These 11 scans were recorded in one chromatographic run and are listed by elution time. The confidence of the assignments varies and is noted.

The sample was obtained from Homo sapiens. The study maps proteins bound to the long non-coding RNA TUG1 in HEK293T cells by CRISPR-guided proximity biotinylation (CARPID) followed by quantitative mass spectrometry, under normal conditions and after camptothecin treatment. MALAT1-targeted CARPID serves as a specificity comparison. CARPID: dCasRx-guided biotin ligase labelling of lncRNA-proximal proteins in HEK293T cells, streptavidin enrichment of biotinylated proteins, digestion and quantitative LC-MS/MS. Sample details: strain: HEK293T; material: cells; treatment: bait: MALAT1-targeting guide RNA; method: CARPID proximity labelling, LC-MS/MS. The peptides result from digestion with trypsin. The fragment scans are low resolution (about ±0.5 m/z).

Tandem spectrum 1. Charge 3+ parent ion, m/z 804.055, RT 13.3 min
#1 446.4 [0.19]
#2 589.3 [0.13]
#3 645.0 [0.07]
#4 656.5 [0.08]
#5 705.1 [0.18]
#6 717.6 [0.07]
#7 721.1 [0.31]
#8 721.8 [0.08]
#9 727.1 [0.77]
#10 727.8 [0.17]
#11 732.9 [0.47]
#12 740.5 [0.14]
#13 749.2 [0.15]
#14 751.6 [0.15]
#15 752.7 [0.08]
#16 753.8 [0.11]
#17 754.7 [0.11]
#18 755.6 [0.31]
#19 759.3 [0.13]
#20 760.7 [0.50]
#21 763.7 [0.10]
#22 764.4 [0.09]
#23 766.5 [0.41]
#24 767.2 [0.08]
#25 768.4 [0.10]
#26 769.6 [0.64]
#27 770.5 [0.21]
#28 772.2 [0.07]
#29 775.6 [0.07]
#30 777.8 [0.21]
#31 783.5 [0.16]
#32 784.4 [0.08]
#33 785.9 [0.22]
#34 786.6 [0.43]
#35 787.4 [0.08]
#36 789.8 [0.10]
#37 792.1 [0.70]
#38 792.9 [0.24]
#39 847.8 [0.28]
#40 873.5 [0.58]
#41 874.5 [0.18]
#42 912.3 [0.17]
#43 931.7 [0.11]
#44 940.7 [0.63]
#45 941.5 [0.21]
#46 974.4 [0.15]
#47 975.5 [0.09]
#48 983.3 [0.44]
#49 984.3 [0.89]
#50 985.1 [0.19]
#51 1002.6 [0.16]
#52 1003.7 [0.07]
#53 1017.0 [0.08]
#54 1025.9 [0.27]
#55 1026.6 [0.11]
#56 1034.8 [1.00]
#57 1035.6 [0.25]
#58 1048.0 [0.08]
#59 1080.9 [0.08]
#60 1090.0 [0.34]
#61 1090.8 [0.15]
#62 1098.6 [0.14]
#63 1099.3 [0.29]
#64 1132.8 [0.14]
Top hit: LTQTSGQ(+0.98)STHTHKEPASGDEGIK 0.70 or none of these 0.30
Labelled peaks: y4 = 446.4 | y19+++ = 656.5 | b13++ = 705.1 | y21+++ = 732.9 | y14++ = 753.8 | b22+++ = 755.6 | y8-NH3 = 759.3 | y22+++ = 766.5 | b14++ = 769.6 | y16++ = 847.8 | y9 = 873.5 | y9 M+1 = 874.5 | y17++ = 912.3 | y18++ = 940.7 | b19++ = 983.3 | y19++ = 984.3 | y10 = 1002.6 | y10 M+1 = 1003.7 | y20++ = 1034.8 | y21++ = 1098.6 | b22++ = 1132.8

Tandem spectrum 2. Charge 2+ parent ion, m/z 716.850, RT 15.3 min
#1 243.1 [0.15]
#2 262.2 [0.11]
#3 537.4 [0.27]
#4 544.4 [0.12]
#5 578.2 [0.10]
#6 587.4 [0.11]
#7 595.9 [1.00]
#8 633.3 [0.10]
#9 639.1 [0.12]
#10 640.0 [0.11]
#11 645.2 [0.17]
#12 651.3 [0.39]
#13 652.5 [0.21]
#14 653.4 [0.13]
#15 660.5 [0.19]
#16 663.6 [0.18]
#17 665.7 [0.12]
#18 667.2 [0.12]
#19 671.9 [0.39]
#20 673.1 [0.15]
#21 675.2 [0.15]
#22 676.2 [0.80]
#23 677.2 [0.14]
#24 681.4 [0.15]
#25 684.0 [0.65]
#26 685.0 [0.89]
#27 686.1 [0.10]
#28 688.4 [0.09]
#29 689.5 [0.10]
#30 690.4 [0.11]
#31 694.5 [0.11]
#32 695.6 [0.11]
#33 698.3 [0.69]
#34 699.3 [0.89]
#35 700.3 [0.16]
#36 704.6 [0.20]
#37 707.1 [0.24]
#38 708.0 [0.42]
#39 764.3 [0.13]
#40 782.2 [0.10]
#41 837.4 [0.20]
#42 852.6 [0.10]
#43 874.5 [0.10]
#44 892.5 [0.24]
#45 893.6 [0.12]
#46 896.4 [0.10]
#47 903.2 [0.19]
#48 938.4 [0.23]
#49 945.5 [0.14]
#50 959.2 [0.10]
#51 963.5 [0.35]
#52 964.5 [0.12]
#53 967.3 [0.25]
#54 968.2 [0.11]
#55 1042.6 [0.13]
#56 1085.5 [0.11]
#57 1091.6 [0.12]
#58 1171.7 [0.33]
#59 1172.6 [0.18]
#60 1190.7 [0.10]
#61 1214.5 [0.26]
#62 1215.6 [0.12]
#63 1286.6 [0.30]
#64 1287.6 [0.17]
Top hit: LEVQATDREEN(+0.98)K 0.98
Modified residues: deamidation on N11; Intensity explained: 36%; Bond coverage: 9 of 11
Labelled peaks: b2 = 243.1 | y2 = 262.2 | y10++ = 595.9 | y11-H2O++ = 651.3 | y11++ = 660.5 | y5 = 676.2 | y5 M+1 = 677.2 | parent-H2O++ = 708.0 | y7-H2O = 874.5 | y7 = 892.5 | y7 M+1 = 893.6 | y8 = 963.5 | y8 M+1 = 964.5 | b9 = 1042.6 | y9 = 1091.6 | b10 = 1171.7 | y10 = 1190.7 | b11 = 1286.6 | b11 M+1 = 1287.6

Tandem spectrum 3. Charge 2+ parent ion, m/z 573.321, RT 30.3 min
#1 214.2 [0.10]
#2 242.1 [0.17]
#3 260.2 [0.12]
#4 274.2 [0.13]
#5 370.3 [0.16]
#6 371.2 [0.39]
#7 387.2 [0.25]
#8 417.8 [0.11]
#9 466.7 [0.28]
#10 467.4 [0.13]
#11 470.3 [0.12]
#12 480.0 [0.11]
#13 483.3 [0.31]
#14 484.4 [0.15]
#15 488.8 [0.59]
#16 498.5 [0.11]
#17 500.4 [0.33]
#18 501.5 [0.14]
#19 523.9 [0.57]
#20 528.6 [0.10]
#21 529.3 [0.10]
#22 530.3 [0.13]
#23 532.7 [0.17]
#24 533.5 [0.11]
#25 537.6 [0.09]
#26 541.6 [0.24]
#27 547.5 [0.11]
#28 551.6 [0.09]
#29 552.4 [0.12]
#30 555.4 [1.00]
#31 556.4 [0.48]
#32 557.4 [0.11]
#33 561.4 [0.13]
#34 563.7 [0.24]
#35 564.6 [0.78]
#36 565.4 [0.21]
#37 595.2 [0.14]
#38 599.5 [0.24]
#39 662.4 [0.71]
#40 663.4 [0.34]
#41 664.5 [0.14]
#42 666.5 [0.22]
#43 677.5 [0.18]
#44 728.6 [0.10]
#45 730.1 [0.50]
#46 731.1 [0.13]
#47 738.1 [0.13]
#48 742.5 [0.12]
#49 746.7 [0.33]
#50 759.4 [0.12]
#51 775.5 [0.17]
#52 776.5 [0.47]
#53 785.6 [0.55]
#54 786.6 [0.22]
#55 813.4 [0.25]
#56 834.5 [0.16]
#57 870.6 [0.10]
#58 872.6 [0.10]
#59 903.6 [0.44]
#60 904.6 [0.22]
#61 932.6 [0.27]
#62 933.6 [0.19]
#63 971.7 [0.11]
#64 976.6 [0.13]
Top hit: VNM(+15.99)GEVLLVR 0.99
Modified residues: oxidation on M3; Intensity explained: 30%; Bond coverage: 9 of 9
Labelled peaks: b2 = 214.2 | y2 = 274.2 | y3-NH3 = 370.3 | y3 = 387.2 | y4 = 500.4 | y4 M+1 = 501.5 | y9++ = 523.9 | b5-H2O = 529.3 | b5-NH3 = 530.3 | parent-H2O++ = 564.6 | y5 = 599.5 | y6 = 728.6 | b7 = 759.4 | y7 = 785.6 | y7 M+1 = 786.6 | b8 = 872.6 | y8 = 932.6 | y8 M+1 = 933.6 | b9 = 971.7

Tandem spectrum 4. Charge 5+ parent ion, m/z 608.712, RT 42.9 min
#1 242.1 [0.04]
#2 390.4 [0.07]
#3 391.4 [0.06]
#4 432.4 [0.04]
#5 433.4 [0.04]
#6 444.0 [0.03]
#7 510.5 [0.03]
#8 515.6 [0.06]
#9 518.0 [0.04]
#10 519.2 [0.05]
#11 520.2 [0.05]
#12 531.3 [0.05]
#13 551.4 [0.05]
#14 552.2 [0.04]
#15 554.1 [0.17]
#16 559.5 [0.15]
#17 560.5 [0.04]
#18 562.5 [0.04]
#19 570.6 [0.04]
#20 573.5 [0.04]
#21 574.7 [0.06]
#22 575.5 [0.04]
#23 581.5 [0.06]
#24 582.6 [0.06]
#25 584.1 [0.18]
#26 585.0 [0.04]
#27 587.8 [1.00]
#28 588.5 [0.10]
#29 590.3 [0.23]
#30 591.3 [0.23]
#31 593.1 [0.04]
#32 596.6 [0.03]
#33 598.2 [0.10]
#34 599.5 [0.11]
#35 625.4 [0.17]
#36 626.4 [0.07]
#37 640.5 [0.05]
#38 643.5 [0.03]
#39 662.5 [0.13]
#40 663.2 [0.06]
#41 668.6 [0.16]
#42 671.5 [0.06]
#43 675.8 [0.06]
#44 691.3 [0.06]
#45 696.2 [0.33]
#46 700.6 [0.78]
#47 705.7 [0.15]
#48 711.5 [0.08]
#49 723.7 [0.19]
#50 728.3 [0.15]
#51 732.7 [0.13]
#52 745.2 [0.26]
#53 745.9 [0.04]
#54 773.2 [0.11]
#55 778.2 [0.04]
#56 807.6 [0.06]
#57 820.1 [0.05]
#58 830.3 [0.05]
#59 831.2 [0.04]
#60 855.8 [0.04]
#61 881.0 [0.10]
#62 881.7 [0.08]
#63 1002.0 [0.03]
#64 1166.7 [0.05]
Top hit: LQVEHTVTEEITDVDLVHAQ(+0.98)IHVAEGR 0.85 or none of these 0.15
Modified residues: deamidation on Q20; Intensity explained: 40%; Bond coverage: 10 of 26
Labelled peaks: b2 = 242.1 | y4 = 432.4 | y5 = 531.3 | y15+++ = 554.1 | b10++ = 584.1 | y16+++ = 587.8 | b5-NH3 = 590.3 | y17+++ = 625.4 | y18+++ or y6 = 668.6 | y13++ = 723.7 | y20+++ = 745.2 | y14++ = 773.2 | b7 = 807.6 | y15++ = 830.3 | y16++ = 881.0 | y18++ = 1002.0

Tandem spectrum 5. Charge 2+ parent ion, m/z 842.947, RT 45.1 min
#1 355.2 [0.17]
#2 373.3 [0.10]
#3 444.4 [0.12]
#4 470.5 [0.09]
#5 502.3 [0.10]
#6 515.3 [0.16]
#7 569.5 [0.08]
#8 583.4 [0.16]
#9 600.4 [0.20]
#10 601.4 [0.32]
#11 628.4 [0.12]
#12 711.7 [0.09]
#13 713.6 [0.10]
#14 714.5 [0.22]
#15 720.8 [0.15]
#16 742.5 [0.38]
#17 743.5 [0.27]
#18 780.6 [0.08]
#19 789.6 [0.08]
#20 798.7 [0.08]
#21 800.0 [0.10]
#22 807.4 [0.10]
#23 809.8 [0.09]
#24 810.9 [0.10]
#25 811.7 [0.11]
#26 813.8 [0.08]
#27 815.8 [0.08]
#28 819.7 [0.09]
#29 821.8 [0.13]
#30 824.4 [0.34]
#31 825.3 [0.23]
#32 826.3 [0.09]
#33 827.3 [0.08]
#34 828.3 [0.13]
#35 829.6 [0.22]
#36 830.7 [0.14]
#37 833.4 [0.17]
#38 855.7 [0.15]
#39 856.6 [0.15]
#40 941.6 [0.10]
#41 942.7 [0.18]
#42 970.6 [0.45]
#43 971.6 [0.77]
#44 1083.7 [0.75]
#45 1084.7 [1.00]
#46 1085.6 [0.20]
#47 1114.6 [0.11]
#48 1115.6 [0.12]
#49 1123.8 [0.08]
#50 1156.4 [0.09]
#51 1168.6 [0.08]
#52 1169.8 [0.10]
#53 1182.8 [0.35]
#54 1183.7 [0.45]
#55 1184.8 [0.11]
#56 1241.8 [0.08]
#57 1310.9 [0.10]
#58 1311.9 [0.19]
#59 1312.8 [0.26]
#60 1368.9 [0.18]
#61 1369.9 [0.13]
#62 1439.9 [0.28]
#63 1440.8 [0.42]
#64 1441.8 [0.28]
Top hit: MIAGQ(+0.98)VLDIN(+0.98)LAAEPK 0.90
Modified residues: deamidation on Q5 and deamidation on N10; Intensity explained: 47%; Bond coverage: 10 of 15
Labelled peaks: b4-H2O = 355.2 | b4 or y3 = 373.3 | y4 = 444.4 | b5 = 502.3 | y5 = 515.3 | b6-H2O = 583.4 | b6 = 601.4 | y6 = 628.4 | b7 = 714.5 | y7 = 743.5 | b8 = 829.6 | b8 M+1 = 830.7 | y8 = 856.6 | b9 = 942.7 | y9 = 971.6 | y10 = 1084.7 | y10 M+1 = 1085.6 | y11 = 1183.7 | y11 M+1 = 1184.8 | b12 = 1241.8 | y12 or b13 = 1312.8 | y13 = 1369.9 | y14 = 1440.8

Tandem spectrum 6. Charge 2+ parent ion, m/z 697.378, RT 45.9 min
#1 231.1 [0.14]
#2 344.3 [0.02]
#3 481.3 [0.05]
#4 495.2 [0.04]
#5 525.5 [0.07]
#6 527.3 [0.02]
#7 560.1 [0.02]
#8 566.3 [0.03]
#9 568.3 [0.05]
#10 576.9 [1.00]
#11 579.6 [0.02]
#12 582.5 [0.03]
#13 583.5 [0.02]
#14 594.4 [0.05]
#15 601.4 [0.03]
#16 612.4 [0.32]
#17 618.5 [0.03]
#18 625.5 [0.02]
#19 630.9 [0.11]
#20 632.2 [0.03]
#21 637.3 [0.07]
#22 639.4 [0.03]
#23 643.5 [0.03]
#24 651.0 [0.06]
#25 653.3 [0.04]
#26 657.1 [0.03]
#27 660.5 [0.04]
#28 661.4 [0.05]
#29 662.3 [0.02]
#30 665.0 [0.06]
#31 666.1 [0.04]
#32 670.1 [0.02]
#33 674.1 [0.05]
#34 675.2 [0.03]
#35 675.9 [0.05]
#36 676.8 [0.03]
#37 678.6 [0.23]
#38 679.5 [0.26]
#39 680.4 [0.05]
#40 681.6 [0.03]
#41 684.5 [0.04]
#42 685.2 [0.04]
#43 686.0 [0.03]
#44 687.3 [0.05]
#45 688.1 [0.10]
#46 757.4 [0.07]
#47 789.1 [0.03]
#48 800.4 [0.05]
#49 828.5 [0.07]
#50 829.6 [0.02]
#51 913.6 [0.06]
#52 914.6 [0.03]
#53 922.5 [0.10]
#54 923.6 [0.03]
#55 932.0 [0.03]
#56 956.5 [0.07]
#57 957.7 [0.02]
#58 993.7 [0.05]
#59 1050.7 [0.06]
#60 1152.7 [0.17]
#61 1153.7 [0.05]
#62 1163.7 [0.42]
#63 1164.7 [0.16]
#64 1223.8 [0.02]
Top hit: GLAPVQAYLHIPD 0.99
Modified residues: none; Intensity explained: 62%; Bond coverage: 10 of 12
Labelled peaks: y2 = 231.1 | y3 = 344.3 | y4 = 481.3 | b6 = 566.3 | y10++ = 576.9 | y5 = 594.4 | y11++ = 612.4 | b12++ = 630.9 | b7 = 637.3 | parent-H2O++ = 688.1 | y6 = 757.4 | b8 = 800.4 | y7 = 828.5 | y7 M+1 = 829.6 | b9 = 913.6 | b9 M+1 = 914.6 | y8 = 956.5 | y8 M+1 = 957.7 | b10 = 1050.7 | y10 = 1152.7 | y10 M+1 = 1153.7 | b11 = 1163.7 | b11 M+1 = 1164.7 | y11 = 1223.8

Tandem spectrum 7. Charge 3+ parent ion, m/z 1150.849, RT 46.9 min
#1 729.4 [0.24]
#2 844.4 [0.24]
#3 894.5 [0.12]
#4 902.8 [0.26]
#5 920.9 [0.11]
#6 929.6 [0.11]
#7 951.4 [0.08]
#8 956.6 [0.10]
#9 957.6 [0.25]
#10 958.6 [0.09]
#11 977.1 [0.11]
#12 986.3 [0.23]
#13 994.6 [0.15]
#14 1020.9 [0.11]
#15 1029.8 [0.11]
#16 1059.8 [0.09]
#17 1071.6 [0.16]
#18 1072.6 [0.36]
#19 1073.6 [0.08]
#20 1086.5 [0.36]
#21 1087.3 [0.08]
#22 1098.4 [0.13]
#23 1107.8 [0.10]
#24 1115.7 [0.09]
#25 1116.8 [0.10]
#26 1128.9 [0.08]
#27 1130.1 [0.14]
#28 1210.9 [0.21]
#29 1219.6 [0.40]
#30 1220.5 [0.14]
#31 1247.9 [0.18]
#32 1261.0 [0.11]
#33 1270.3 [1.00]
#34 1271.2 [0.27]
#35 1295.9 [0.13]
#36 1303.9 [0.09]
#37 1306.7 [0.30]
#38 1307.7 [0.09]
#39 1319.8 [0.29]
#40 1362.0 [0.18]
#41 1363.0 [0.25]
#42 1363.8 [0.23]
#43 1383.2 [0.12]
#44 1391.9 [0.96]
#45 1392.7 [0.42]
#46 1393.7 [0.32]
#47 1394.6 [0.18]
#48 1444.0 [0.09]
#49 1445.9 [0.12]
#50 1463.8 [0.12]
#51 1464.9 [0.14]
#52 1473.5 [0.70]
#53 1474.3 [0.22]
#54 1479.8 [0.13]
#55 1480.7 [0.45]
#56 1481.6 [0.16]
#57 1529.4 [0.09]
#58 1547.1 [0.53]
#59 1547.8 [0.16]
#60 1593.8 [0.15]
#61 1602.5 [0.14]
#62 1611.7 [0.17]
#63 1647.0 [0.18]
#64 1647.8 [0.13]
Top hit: SAAEM(+15.99)YGSVTEHPSPSPLLSSSFDLDYDFQ(+0.98)R 0.90
Modified residues: oxidation on M5 and deamidation on Q30; Intensity explained: 63%; Bond coverage: 17 of 30
Labelled peaks: y5 = 729.4 | y6 = 844.4 | b18++ = 929.6 | y7 = 957.6 | y7 M+1 = 958.6 | b19++ = 986.3 | y17++ = 994.6 | b20++ = 1029.8 | y8 = 1072.6 | y8 M+1 = 1073.6 | y19++ = 1086.5 | b22-H2O++ = 1107.8 | b22++ = 1116.8 | y9 = 1219.6 | y9 M+1 = 1220.5 | b24++ = 1247.9 | y22++ = 1270.3 | y10 = 1306.7 | y10 M+1 = 1307.7 | y23++ = 1319.8 | b26++ = 1362.0 | y25++ = 1391.9 | y11 = 1393.7 | y11 M+1 = 1394.6 | y26++ = 1473.5 | y12 = 1480.7 | y12 M+1 = 1481.6 | y27++ = 1547.1 | y13 = 1593.8 | y29++ = 1647.0

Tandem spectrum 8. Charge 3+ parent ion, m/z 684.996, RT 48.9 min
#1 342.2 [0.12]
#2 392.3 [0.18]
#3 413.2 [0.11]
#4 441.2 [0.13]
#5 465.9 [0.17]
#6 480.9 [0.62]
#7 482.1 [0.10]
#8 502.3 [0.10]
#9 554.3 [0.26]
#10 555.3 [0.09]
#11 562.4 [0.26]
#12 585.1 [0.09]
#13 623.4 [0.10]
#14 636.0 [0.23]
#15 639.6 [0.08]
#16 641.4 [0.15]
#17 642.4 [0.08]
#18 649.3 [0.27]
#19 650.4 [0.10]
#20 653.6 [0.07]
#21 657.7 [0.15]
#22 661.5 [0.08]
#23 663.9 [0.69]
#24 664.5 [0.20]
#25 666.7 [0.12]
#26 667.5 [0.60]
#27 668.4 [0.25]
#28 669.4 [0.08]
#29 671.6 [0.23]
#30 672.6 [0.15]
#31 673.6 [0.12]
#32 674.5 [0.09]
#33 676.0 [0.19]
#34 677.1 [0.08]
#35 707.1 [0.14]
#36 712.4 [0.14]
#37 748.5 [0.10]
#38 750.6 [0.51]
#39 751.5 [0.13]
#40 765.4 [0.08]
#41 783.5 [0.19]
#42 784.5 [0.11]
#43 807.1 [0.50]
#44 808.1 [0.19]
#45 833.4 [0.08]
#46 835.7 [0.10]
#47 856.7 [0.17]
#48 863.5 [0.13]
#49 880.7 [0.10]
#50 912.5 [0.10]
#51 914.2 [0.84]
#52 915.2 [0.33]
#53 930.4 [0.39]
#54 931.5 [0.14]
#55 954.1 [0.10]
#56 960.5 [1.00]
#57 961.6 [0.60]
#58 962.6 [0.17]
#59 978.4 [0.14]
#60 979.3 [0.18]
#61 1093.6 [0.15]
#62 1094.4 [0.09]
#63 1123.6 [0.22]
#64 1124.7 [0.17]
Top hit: PEDVLSAAM(+15.99)YPDVFAHFK 0.99
Modified residues: oxidation on M9; Intensity explained: 62%; Bond coverage: 16 of 17
Labelled peaks: b3 = 342.2 | y3-H2O or a4 = 413.2 | b4 = 441.2 | b9++ = 465.9 | y8++ = 480.9 | y4 = 502.3 | b5 = 554.3 | b5 M+1 = 555.3 | y9++ = 562.4 | y10++ = 636.0 | b6 = 641.4 | y5 = 649.3 | y5 M+1 = 650.4 | b12++ = 653.6 | y11++ = 671.6 | y12++ = 707.1 | b7 = 712.4 | y6 = 748.5 | y13++ = 750.6 | b8-H2O = 765.4 | y14++ = 807.1 | y15++ = 856.7 | y7 = 863.5 | b16++ = 880.7 | y16++ = 914.2 | b9 = 930.4 | b9 M+1 = 931.5 | b17++ = 954.1 | y8 = 960.5 | y8 M+1 = 961.6 | y17++ = 978.4 | y9 = 1123.6 | y9 M+1 = 1124.7

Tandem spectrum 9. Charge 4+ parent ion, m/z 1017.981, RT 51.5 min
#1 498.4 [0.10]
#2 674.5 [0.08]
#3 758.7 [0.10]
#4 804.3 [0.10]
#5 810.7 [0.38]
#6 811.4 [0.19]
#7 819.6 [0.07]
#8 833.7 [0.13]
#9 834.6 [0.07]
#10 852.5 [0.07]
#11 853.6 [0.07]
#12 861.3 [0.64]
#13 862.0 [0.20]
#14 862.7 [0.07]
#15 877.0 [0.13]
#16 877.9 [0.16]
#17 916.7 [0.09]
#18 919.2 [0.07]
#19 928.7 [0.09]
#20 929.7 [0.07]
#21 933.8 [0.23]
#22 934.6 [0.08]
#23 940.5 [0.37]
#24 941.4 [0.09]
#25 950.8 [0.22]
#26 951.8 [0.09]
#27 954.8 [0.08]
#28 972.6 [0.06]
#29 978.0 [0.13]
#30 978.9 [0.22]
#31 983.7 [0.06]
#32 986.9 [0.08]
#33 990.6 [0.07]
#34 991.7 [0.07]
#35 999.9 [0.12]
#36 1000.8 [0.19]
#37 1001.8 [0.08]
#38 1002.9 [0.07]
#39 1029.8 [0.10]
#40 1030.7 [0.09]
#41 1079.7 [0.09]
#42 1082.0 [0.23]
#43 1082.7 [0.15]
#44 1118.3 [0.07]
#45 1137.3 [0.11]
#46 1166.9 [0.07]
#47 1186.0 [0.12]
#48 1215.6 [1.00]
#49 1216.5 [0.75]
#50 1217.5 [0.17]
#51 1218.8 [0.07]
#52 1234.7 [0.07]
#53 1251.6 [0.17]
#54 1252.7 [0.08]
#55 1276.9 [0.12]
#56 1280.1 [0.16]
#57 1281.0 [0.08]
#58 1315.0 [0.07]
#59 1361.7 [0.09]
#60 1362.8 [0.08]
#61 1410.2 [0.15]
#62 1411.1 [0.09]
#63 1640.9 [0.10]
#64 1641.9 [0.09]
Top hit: LQSGQFGDVGFNPYEPAVDFFSGDVM(+15.99)IHPVTN(+0.98)RPADK 0.30 or LQ(+0.98)SGQFGDVGFNPYEPAVDFFSGDVM(+15.99)IHPVTNRPADK 0.20 or LQSGQ(+0.98)FGDVGFNPYEPAVDFFSGDVM(+15.99)IHPVTNRPADK 0.15 or none of these 0.35
Labelled peaks for the first candidate: b13++ = 674.5 | y22+++ = 810.7 | y25+++ = 940.5 | y29+++ = 1079.7 | y19++ = 1082.0 | y21++ = 1166.9 | y32+++ = 1186.0 | y22++ = 1215.6 | y35+++ = 1276.9 | y23++ = 1280.1 | y24++ = 1361.7 | y25++ = 1410.2

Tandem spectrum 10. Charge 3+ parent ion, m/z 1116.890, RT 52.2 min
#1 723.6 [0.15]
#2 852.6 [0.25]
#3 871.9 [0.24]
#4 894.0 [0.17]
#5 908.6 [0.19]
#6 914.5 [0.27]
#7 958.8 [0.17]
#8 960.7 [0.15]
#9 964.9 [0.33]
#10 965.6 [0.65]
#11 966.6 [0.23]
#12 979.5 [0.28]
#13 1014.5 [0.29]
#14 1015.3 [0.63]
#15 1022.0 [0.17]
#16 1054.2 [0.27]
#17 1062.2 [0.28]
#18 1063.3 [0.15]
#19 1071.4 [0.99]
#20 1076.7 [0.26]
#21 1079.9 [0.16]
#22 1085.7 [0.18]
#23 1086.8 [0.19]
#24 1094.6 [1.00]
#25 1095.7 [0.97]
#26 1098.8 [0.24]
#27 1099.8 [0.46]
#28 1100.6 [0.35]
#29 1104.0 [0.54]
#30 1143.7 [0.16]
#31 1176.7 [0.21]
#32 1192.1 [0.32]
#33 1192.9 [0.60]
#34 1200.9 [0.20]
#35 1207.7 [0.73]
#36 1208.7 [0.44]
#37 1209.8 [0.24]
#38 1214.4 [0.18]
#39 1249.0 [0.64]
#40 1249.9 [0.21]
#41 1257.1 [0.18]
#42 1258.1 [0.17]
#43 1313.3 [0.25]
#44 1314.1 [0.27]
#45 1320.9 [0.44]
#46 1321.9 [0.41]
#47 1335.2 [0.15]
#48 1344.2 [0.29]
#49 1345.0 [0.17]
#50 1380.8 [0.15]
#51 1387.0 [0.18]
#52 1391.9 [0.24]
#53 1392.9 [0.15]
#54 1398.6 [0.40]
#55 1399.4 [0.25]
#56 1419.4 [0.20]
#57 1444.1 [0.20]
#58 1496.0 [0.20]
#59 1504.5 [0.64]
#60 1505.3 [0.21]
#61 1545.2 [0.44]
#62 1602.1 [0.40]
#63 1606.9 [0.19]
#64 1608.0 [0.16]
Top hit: IVKPN(+0.98)GEKPDEFESGISQALLELEM(+15.99)NSDLK at M+1 0.80 or IVKPN(+0.98)GEKPDEFESGISQ(+0.98)ALLELEM(+15.99)NSDLK 0.05 or none of these 0.15
Labelled peaks for the first candidate: y6 = 723.6 | y7 = 852.6 | b16++ = 871.9 | y8 = 965.6 | y8 M+1 = 966.6 | b19++ = 1014.5 | b20++ = 1071.4 | y9 = 1094.6 | y21++ = 1192.9 | y10 = 1207.7 | b23++ = 1249.0 | b24++ = 1313.3 | y11 = 1320.9 | y11 M+1 = 1321.9 | b25++ = 1387.0 | y12 = 1391.9 | y12 M+1 = 1392.9 | y25++ = 1398.6 | b26++ = 1444.1 | y27++ = 1504.5 | b28++ = 1545.2 | y14 = 1606.9 | y14 M+1 = 1608.0

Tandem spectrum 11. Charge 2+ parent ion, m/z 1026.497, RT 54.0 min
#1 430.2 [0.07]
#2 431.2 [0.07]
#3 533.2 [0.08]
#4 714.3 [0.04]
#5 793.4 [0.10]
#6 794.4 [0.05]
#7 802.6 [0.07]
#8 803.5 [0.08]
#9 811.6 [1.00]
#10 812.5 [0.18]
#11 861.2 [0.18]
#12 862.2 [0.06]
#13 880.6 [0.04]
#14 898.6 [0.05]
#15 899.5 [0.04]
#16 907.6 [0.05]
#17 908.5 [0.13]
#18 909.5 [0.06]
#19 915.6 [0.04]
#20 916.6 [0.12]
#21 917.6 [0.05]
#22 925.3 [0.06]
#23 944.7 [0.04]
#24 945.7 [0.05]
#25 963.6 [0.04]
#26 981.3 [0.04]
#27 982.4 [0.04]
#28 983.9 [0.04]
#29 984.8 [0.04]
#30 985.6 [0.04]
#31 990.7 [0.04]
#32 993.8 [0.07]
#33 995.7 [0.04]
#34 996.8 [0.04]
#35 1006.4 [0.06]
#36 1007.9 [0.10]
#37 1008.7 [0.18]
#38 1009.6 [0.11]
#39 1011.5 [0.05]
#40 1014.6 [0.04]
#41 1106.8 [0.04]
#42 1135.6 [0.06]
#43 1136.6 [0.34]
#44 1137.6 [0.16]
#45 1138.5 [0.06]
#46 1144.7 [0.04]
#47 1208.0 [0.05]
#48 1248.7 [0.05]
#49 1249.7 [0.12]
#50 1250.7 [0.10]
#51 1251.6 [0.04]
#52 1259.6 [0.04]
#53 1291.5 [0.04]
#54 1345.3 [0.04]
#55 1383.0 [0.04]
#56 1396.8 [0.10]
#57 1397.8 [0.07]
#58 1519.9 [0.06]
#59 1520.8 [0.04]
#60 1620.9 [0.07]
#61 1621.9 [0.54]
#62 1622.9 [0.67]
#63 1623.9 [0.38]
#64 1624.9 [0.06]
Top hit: TTQ(+0.98)VPQFILDDFIQ(+0.98)NDR 0.30 or TTQVPQ(+0.98)FILDDFIQ(+0.98)NDR 0.30 or TTQ(+0.98)VPQFILDDFIQN(+0.98)DR 0.20 or TTQVPQ(+0.98)FILDDFIQN(+0.98)DR 0.20
Labelled peaks for the first candidate: b4 = 431.2 | y4 = 533.2 | y6 = 793.4 | y6 M+1 = 794.4 | b7 = 803.5 | y13++ = 811.6 | y14++ = 861.2 | b8-H2O = 898.6 | y7 = 908.5 | y7 M+1 = 909.5 | b8 = 916.6 | b8 M+1 = 917.6 | y8-NH3 = 1006.4 | b9-H2O = 1011.5 | y9 = 1136.6 | y9 M+1 = 1137.6 | b10 = 1144.7 | y10 = 1249.7 | y10 M+1 = 1250.7 | b11 = 1259.6 | y11 = 1396.8 | y11 M+1 = 1397.8 | b13 = 1519.9 | b13 M+1 = 1520.8 | a14 = 1620.9 | y13 = 1621.9 | y13 M+1 = 1622.9